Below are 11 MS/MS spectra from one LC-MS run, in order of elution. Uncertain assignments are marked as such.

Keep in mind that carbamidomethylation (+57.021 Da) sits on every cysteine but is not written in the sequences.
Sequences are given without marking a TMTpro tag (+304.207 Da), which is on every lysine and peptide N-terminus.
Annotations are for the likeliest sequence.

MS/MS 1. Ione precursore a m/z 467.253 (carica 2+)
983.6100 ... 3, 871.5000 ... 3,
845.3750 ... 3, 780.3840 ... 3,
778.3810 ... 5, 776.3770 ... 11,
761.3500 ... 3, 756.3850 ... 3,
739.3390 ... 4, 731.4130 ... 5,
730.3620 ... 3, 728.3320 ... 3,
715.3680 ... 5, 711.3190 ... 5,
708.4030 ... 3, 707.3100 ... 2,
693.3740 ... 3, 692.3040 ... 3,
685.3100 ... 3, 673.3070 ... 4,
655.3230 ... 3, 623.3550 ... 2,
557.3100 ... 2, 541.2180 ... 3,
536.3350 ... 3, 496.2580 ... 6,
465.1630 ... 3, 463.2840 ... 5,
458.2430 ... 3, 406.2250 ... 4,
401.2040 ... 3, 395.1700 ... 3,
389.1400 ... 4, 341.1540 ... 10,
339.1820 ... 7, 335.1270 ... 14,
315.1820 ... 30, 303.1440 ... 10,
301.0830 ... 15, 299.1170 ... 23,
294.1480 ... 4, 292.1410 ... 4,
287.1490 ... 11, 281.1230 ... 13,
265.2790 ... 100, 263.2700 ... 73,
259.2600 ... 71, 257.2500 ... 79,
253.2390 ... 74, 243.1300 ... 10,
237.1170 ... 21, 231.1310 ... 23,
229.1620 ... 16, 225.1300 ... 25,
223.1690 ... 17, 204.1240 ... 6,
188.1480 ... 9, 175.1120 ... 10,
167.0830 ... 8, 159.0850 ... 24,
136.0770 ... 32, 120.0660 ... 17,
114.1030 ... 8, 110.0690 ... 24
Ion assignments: nothing assigned
ID: not identified

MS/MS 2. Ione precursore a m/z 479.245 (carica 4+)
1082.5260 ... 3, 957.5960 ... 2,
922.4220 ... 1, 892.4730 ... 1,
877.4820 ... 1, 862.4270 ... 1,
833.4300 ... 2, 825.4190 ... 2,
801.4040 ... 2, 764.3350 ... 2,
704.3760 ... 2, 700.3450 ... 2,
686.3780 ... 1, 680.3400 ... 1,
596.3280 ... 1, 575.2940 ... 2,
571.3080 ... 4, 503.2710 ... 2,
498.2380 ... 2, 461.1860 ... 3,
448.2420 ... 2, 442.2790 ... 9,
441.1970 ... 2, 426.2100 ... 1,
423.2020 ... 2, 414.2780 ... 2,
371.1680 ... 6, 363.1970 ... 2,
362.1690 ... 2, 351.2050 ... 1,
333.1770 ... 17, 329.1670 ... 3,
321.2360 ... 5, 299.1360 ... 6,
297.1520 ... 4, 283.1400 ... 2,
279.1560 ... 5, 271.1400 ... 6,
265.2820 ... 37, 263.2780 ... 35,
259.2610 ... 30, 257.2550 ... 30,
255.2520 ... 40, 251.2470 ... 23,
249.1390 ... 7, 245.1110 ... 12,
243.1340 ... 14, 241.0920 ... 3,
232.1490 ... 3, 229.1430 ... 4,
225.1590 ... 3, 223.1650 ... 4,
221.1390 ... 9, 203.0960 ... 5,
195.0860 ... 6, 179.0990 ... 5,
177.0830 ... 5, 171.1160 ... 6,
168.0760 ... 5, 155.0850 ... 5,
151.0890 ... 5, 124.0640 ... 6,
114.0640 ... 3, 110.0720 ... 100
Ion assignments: nothing assigned
ID: no peptide assigned

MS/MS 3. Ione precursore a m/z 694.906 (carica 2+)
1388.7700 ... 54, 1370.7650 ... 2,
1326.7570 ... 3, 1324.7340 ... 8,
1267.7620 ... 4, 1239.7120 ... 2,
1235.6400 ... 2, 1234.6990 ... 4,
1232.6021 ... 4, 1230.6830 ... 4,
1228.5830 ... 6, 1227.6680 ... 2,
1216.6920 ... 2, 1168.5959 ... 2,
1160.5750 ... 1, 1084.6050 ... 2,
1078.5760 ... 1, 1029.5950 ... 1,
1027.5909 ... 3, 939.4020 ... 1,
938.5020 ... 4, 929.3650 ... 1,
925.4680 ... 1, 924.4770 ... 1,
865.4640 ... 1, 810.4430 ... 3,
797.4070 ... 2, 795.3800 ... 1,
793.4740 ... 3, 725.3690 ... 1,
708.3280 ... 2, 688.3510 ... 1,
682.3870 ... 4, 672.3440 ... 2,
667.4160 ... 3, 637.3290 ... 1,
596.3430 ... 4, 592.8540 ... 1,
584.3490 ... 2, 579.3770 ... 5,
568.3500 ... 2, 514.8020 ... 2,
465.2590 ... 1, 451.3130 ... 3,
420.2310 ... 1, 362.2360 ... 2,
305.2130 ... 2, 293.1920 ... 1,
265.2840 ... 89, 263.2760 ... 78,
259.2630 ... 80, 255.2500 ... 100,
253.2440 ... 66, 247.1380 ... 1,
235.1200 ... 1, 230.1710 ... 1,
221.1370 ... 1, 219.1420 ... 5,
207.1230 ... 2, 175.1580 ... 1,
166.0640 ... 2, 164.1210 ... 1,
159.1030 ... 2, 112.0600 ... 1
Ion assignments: nothing assigned
ID: unidentified

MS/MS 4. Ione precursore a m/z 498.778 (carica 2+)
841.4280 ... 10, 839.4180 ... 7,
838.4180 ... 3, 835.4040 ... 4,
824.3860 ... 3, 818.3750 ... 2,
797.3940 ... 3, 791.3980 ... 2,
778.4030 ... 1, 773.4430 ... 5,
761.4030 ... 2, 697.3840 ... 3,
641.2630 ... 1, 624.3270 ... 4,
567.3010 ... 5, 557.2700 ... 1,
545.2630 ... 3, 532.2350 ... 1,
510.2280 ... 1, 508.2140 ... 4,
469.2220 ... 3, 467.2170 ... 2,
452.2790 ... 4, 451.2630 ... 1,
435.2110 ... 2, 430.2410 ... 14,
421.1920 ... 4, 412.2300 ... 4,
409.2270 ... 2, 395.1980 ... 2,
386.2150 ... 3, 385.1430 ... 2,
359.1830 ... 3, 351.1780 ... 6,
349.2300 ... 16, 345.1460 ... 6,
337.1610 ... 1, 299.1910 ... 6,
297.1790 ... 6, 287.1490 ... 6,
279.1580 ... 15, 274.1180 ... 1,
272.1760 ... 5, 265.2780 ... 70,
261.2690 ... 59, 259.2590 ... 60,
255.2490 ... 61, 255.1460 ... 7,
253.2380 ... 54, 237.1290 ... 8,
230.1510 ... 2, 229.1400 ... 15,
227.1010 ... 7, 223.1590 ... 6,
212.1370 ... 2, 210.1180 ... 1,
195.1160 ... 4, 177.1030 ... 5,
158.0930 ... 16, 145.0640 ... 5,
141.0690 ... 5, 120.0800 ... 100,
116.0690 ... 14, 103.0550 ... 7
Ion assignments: nothing assigned
ID: no confident match

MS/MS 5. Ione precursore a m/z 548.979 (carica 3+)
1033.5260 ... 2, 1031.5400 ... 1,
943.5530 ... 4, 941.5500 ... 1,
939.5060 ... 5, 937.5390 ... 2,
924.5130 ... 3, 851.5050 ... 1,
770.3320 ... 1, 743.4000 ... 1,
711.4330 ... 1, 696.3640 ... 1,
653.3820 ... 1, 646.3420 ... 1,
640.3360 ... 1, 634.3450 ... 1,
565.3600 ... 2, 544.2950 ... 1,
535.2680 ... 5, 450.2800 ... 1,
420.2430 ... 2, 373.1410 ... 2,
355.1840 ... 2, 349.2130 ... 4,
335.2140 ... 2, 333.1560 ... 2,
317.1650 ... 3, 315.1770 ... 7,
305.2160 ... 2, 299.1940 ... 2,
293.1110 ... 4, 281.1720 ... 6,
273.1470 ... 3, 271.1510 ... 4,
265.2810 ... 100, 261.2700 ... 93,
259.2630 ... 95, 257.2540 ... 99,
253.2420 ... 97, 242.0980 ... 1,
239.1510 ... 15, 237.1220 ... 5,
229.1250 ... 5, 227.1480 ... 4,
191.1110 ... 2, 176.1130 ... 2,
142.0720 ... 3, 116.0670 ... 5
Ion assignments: nothing assigned
ID: unassigned

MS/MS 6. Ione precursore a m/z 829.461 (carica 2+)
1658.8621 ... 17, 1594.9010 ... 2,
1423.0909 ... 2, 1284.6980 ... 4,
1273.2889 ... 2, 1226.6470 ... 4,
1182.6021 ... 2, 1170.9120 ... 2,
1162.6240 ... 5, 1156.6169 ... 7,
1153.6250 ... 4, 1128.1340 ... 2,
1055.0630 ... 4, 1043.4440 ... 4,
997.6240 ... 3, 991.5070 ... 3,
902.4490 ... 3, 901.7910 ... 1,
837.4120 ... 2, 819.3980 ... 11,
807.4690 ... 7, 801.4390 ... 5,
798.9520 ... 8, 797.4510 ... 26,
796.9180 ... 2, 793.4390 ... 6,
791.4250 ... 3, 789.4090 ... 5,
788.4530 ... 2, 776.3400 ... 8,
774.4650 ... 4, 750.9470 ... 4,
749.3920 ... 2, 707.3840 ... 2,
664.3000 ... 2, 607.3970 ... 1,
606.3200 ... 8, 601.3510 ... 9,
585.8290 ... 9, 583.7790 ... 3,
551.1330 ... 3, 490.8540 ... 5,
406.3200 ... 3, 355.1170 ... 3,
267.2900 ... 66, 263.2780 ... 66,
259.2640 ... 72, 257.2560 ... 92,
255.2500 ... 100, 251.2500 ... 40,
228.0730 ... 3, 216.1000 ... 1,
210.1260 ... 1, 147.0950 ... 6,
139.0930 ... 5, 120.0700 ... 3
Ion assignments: nothing assigned
ID: no reliable match

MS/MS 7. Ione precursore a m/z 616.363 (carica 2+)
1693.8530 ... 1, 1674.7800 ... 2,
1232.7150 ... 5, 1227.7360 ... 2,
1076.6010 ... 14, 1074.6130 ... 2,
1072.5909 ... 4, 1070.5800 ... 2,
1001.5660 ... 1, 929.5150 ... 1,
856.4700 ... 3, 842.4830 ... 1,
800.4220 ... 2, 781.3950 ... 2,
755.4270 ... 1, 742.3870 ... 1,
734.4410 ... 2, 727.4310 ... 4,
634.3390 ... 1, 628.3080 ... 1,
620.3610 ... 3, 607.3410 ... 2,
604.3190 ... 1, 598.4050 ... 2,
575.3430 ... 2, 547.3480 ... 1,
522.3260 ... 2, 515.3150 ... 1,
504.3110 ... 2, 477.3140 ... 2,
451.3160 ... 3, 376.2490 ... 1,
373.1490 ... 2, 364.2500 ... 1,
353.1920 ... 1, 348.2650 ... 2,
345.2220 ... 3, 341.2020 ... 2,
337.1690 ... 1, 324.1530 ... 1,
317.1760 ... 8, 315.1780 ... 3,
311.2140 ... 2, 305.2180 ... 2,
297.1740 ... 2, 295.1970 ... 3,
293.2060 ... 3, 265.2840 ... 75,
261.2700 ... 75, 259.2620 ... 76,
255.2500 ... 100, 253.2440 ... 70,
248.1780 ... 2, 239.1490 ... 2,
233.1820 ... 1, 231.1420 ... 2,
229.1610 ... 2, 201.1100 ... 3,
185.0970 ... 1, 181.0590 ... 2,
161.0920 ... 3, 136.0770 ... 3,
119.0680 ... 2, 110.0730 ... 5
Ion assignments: nothing assigned
ID: no confident match

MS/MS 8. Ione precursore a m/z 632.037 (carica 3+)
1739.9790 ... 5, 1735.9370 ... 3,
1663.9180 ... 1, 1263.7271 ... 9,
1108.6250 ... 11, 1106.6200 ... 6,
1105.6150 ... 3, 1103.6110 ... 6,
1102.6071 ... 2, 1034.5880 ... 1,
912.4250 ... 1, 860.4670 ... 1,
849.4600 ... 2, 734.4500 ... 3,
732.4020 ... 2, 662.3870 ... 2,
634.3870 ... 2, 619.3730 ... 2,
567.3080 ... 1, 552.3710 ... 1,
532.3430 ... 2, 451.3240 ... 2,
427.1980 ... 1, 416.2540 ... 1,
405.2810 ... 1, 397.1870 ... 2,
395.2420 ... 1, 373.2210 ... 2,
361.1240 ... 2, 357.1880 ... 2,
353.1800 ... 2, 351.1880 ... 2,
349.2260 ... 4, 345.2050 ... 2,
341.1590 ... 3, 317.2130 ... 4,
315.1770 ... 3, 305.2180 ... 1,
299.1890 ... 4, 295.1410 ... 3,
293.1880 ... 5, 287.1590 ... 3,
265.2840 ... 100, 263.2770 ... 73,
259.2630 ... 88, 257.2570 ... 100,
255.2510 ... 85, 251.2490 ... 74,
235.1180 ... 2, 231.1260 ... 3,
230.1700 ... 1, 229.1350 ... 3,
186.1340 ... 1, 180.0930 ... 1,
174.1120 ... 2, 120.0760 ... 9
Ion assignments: nothing assigned
ID: none found

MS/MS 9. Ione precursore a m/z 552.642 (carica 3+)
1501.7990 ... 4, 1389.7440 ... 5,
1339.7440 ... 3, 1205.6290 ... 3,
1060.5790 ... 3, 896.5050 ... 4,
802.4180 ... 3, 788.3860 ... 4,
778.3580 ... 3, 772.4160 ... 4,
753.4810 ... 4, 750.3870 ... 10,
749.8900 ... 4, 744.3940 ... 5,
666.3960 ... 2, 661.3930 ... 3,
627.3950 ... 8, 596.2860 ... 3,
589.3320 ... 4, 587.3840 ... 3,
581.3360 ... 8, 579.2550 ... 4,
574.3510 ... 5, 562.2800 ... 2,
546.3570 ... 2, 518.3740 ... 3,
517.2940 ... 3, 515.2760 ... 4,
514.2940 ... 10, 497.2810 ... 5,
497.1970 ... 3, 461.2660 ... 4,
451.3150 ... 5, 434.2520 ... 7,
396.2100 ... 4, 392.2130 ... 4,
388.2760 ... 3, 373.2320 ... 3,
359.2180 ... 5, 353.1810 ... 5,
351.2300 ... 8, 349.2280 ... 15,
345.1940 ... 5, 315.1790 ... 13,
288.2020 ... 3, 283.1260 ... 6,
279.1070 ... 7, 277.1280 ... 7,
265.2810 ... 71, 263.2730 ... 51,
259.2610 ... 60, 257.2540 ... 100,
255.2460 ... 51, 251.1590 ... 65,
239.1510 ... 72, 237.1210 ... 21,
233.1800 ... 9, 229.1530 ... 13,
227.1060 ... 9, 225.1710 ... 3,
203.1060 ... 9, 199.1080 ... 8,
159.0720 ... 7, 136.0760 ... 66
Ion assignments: {"Y immonium": 136.0760, "y4": 514.2940, "b2": 581.3360, "b1": 434.2520, "y4-17": 497.2810, "b3": 744.3940, "b5^2": 515.2760, "y9-17": 1205.6290, "y2": 288.2020}
ID: EFYERLPELR
Conf.: 50%
Runners-up: none of these (prob. 50%)

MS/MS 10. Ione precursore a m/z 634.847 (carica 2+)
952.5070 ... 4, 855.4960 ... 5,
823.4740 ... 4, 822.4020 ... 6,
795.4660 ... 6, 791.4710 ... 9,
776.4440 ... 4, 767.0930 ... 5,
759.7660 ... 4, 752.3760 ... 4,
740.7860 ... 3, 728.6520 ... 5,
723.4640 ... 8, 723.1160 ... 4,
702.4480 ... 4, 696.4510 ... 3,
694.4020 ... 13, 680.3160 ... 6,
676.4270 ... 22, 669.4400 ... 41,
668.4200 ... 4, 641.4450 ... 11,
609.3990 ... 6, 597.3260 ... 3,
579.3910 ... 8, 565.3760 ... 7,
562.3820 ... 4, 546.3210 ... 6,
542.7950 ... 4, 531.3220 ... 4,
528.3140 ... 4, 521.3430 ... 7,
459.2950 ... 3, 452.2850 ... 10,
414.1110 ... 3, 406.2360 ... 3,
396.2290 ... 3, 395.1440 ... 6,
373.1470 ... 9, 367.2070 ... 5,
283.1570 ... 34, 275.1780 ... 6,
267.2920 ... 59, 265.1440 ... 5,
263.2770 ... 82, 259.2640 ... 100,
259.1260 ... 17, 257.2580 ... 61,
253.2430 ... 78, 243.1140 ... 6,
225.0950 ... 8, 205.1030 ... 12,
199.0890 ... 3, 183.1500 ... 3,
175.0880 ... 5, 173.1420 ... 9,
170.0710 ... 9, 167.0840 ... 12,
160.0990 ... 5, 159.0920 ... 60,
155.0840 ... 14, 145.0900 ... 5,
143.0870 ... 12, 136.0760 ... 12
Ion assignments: nothing assigned
ID: no peptide assigned

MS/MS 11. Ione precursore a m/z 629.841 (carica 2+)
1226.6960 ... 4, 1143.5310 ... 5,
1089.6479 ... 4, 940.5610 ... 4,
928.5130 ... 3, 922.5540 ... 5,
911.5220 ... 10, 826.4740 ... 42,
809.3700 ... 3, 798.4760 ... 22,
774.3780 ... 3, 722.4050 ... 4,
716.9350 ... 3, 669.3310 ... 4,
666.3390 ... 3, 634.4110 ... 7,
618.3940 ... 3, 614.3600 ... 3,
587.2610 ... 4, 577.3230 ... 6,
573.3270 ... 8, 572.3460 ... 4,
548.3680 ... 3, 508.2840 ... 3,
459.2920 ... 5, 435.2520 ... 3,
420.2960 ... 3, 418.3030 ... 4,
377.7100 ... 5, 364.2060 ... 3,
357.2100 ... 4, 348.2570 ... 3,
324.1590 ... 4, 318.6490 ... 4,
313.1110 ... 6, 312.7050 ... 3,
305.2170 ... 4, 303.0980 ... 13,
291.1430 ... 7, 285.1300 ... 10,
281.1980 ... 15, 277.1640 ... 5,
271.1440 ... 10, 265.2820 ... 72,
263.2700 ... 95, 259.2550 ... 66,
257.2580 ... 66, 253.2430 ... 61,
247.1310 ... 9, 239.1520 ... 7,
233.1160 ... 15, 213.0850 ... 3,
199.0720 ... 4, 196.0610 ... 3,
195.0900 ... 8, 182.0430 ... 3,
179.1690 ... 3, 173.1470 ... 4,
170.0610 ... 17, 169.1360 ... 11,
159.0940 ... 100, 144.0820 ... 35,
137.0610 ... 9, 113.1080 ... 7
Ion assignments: nothing assigned
ID: no peptide assigned

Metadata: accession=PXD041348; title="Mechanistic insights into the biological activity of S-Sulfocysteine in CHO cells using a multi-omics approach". Sample organism: Cricetulus griseus. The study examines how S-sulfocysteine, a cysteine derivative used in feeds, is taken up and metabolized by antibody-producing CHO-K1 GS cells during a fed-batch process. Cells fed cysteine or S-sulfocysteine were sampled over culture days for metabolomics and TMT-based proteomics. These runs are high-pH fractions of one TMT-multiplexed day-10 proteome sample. The sample: run type: fraction series; strain: CHO-K1 GS; material: cells; extract: tryptic peptides, high pH reversed-phase fraction; fraction: fraction 2. Protease for the digest: trypsin. Measured on timsTOF Pro.